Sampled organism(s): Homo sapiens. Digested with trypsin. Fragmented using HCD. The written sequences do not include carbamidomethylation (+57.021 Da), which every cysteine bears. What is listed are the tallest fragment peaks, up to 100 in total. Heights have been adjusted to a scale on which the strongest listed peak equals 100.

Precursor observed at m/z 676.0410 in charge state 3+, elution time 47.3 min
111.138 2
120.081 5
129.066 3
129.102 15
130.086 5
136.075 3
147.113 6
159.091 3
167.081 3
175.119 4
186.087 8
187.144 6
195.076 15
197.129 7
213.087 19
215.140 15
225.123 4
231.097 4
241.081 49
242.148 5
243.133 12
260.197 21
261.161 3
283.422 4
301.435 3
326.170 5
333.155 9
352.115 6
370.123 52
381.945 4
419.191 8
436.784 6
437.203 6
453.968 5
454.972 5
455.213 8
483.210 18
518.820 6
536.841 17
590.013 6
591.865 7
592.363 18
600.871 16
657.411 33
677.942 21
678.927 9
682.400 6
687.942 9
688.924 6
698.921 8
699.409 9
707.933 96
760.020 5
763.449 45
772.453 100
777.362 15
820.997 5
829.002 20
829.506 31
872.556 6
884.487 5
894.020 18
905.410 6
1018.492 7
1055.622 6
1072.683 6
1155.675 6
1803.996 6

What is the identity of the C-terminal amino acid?
Lysine, K.

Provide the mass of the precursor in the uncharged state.
2025.101 Da, i.e. (m/z − 1.00728) × 3.

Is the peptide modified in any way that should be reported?
Yes, the peptide carries cyclisation to pyroglutamate on the N-terminus.

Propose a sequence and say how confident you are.
[Gln->pyro-Glu]-QEELETLQSINKKLELK, probability 99%

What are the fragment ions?
772.45 = y13²⁺ | 707.93 = y12²⁺ | 370.12 = b3 | 241.08 = b2 | 763.45 = y13-H2O²⁺ | 657.41 = y11²⁺ | 829.51 = y14²⁺ M+1 | 260.20 = y2 | 829.00 = y14²⁺ | 213.09 = a2 | 592.36 = y10-NH3²⁺ | 483.21 = b4 | 536.84 = y9²⁺ | 600.87 = y10²⁺ | 215.14 = internal-TL | 129.10 = y1-H2O | 243.13 = internal-EL | 455.21 = a4 | 698.92 = y12-H2O²⁺ | 591.87 = y10-H2O²⁺ | 197.13 = internal-TL-H2O | 187.14 = internal-TL-CO | 1072.68 = y9 | 147.11 = y1 | 352.12 = b3-H2O | 872.56 = y7 | 436.78 = y7²⁺ | 130.09 = y1-NH3 | 242.15 = internal-LQ | 231.10 = internal-ET | 225.12 = internal-EL-H2O